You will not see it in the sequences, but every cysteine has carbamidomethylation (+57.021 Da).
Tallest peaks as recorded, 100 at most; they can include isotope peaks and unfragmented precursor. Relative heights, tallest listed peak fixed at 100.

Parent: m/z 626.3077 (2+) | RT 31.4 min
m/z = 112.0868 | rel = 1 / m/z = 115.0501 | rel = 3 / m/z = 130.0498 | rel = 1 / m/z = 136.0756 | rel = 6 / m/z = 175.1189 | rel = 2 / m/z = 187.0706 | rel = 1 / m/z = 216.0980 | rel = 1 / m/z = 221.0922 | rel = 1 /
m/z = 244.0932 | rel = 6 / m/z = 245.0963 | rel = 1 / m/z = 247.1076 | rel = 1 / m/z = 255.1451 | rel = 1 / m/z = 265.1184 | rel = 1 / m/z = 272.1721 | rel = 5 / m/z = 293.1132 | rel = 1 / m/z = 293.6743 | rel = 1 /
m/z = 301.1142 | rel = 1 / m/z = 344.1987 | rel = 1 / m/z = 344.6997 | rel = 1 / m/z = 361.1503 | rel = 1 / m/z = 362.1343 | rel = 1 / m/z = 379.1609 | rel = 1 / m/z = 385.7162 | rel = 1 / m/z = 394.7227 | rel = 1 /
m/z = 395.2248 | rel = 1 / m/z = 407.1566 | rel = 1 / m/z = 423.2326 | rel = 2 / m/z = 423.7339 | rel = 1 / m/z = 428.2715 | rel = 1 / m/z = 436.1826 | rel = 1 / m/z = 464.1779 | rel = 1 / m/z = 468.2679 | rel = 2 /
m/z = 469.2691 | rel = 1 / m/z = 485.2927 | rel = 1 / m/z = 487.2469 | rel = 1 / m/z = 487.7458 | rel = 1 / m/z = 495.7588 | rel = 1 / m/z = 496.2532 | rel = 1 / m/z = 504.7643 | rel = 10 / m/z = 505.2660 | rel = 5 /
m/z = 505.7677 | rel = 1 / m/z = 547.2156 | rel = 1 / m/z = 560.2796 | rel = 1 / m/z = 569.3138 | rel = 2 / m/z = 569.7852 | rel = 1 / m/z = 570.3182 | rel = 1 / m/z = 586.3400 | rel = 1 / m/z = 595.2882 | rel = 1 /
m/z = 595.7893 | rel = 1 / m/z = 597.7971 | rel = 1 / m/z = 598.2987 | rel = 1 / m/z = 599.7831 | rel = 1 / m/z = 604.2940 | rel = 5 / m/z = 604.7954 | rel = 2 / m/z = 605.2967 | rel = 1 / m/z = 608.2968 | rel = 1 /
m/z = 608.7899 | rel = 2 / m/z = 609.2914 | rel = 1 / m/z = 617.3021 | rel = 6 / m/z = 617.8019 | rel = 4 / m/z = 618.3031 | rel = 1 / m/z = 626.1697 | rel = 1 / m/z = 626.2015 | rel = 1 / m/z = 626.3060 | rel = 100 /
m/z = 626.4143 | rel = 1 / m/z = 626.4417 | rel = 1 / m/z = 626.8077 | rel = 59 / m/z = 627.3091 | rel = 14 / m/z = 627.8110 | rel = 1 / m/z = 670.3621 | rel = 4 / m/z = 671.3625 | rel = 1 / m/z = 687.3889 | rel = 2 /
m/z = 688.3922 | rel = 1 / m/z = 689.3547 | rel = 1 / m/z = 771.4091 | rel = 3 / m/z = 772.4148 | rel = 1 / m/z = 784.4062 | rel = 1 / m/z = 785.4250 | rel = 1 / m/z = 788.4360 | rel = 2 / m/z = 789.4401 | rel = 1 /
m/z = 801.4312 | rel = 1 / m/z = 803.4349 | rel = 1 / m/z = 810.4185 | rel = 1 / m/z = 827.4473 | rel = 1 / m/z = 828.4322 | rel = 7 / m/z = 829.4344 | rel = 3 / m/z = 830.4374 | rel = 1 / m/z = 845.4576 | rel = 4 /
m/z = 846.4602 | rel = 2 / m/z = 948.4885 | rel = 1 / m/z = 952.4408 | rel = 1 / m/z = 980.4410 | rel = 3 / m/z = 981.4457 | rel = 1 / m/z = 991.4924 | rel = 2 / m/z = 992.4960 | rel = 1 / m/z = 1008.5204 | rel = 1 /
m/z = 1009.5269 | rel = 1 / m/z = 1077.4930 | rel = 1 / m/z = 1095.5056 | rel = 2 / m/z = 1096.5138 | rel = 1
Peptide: GGEYGTTTGRPR [0.99]
PTMs: none; Bond coverage: 11 of 11; Neutral mass: 1250.601 Da; Stretches of unproven order: none
Fragment matches: 175.1189 (y1+); 272.1721 (y2+); 428.2715 (y3+); 485.2927 (y4+); 586.3400 (y5+); 687.3889 (y6+); 344.1987 (y6++); 788.4360 (y7+); 394.7227 (y7++); 845.4576 (y8+); 423.2326 (y8++); 1008.5204 (y9+); 504.7643 (y9++); 597.7971 (y11++); 115.0501 (b2+); 244.0932 (b3+); 407.1566 (b4+); 464.1779 (b5+); 980.4410 (b10+); 1077.4930 (b11+); 255.1451 (y2-NH3+); 468.2679 (y4-NH3+); 569.3138 (y5-NH3+); 670.3621 (y6-NH3+); 771.4091 (y7-NH3+); 385.7162 (y7-H2O++); 827.4473 (y8-H2O+); 828.4322 (y8-NH3+); 991.4924 (y9-NH3+); 495.7588 (y9-H2O++); 496.2532 (y9-NH3++); 560.2796 (y10-H2O++); 547.2156 (b6-H2O+); 216.0980 (a3+); 379.1609 (a4+); 436.1826 (a5+); 952.4408 (a10+); 617.3021 (p-H2O++); 626.3060 (p++); 187.0706 (internal GE); 221.0922 (internal YG); 265.1184 (internal EY-CO); 293.1132 (internal EY); 112.0868 (immonium R-NH3); 136.0756 (immonium Y); 245.0963 (b3+ M+1); 344.6997 (y6++ M+1); 395.2248 (y7++ M+1); 423.7339 (y8++ M+1); 469.2691 (y4-NH3+ M+1); 505.2660 (y9++ M+1); 505.7677 (y9++ M+2); 570.3182 (y5-NH3+ M+1); 598.2987 (y11++ M+1); 617.8019 (p-H2O++ M+1); 618.3031 (p-H2O++ M+2); 626.8077 (p++ M+1); 627.3091 (p++ M+2); 627.8110 (p++ M+3); 671.3625 (y6-NH3+ M+1); 688.3922 (y6+ M+1); 772.4148 (y7-NH3+ M+1); 789.4401 (y7+ M+1); 829.4344 (y8-NH3+ M+1); 830.4374 (y8-NH3+ M+2); 846.4602 (y8+ M+1); 981.4457 (b10+ M+1); 992.4960 (y9-NH3+ M+1); 1009.5269 (y9+ M+1)

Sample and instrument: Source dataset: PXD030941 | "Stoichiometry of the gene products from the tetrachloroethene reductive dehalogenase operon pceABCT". The sample derives from Dehalobacter restrictus. Digest: trypsin. Spectra from Orbitrap Exploris 480, fragmentation method HCD.